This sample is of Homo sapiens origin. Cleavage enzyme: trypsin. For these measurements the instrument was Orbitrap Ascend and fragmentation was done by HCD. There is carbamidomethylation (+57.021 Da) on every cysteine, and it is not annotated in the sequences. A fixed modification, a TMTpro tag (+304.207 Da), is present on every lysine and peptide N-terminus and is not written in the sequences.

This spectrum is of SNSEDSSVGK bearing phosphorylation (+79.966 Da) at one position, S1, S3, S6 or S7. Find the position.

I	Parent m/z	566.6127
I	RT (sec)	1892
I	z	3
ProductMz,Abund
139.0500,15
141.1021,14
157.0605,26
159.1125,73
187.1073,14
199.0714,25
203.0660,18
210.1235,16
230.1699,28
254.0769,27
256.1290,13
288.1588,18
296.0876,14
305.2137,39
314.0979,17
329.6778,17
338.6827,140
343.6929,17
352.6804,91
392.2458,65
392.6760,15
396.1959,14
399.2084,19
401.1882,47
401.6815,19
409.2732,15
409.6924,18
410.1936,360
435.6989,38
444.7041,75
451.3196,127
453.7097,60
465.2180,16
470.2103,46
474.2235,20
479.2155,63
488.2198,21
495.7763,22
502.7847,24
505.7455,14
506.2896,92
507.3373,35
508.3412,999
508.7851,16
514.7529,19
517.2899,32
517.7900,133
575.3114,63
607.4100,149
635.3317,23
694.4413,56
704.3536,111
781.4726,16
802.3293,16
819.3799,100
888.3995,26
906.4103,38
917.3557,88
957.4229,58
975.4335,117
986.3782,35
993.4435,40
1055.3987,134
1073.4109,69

Ion(s) b1+ at 392.2458 and b2+ at 506.2896: match for S3, no match for S1. y5+ at 781.4726, b4+ at 802.3293 and b5+ at 917.3557: consistent with S3, not with S6. The modification must be on S3, not on S7, to fit y4+ at 694.4413, b4+ at 802.3293 and b5+ at 917.3557. The modification is on S3: SNS(+79.97)EDSSVGK.

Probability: 99%
Marked peaks: SV-CO internal (159.1125); SV internal (187.1073); DS internal (203.0660); tag ion (305.2137); b1+ (392.2458); y1+ (451.3196); b2+ (506.2896); y2+ (508.3412); b3-H3PO4+ (575.3114); y3+ (607.4100); y4+ (694.4413); b4-H3PO4+ (704.3536); y5+ (781.4726); b4+ (802.3293); b5-H3PO4+ (819.3799); b6-H3PO4+ (906.4103); b5+ (917.3557); b6-H2O+ (986.3782); b7-H3PO4+ (993.4435); b7-H2O+ (1073.4109)